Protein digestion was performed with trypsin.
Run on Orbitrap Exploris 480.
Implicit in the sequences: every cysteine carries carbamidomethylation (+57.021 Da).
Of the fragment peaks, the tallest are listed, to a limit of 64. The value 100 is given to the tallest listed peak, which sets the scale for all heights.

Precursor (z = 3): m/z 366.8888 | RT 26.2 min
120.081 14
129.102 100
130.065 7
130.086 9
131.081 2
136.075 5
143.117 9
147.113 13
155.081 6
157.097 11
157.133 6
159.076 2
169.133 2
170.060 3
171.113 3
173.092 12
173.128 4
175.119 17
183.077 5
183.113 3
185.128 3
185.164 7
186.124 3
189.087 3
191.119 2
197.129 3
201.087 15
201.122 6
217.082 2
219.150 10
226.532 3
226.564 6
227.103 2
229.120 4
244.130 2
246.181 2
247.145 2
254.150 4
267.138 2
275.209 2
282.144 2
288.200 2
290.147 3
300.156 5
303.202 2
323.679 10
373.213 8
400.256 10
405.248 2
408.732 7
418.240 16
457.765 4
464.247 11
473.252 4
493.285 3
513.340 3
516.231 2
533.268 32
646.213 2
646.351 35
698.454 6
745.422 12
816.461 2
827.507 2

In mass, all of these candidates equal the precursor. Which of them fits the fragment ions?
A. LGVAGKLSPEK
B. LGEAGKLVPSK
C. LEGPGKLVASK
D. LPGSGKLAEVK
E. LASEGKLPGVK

E, sequence LASEGKLPGVK. b and y ions matched to peaks: 4 for A, 5 for B, 4 for C, 3 for D and 9 for E.

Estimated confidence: 0.99
Explained peaks: y1 +K 147.113, y2 +V 246.181, y3 +G 303.202, y4 +P 400.256, y5 +L 513.340, y7 +GK 698.454, y9(2+) +SE 457.765, y10(2+) +A 493.285, b2 +LA 185.128, y1-H2O 129.102, y1-NH3 130.086, y8-H2O(2+) 405.248, b3-H2O 254.150, b9-H2O(2+) 418.240, a2 157.133
Likely interfering peptide: GVEAVIDKDR, 3+, precursor 367.87. Ions: b2 157.097, y1 175.119, y2 290.147, y4 533.268, y5 646.351, y6 745.422, y7 816.461